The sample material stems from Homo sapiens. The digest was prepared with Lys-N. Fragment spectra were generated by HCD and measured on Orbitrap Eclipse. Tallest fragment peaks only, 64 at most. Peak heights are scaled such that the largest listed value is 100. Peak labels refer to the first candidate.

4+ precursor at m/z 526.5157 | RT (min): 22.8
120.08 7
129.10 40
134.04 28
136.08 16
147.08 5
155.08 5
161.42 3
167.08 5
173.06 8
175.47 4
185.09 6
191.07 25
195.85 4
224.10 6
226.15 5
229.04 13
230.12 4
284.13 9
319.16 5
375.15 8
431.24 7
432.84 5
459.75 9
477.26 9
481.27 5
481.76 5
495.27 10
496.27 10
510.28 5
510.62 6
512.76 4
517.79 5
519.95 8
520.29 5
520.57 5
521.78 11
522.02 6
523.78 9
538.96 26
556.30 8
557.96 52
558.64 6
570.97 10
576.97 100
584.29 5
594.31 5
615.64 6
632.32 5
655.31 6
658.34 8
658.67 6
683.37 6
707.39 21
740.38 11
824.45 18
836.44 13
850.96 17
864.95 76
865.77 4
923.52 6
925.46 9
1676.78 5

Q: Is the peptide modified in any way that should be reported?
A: None.

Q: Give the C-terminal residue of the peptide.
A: Aspartate, i.e. D.

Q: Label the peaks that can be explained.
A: y1 = 134.04, y2 = 191.07, y4 = 375.15, b8 = 707.39, b10²⁺ = 431.24, b11²⁺ = 459.75, b12²⁺ = 495.27, b13²⁺ = 523.78, b17³⁺ = 477.26, b18³⁺ = 496.27, b19³⁺ = 519.95, b20³⁺ = 538.96, b21²⁺ = 836.44, b21³⁺ = 557.96, b22²⁺ = 864.95, b22³⁺ = 576.97, y2-H2O = 173.06, y15-H2O²⁺ = 584.29, internal-GP = 155.08, internal-PS-H2O = 167.08, internal-PS = 185.09

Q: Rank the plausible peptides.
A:
- RKGPGPGGPGGAGVARGGAGGGPSGD | 0.99